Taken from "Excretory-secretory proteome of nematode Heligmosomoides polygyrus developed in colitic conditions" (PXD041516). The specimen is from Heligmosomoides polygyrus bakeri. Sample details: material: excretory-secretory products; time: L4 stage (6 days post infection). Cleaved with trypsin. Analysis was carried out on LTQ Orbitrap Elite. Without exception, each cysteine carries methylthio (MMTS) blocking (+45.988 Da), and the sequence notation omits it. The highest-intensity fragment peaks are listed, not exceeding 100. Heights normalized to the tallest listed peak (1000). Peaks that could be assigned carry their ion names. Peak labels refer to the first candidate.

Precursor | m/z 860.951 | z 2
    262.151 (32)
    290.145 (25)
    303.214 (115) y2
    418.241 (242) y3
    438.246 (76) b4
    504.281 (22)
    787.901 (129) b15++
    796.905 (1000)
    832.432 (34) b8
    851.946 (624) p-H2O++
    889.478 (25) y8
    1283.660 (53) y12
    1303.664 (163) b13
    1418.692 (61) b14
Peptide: [-17.0265]-QAVRPPAEIVGSDDRK, 90%
Modifications: cyclisation to pyroglutamate on the N-terminus
Explained intensity: 59%
Cleavages seen: 5 of 15
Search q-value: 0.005
Protein match: Ground-like domain-containing protein (HPBE_LOCUS11975, A0A3P8CQW0)
Position in protein: 63-78
Order taken from the database: Q1-R4, P5-E8, I9-D13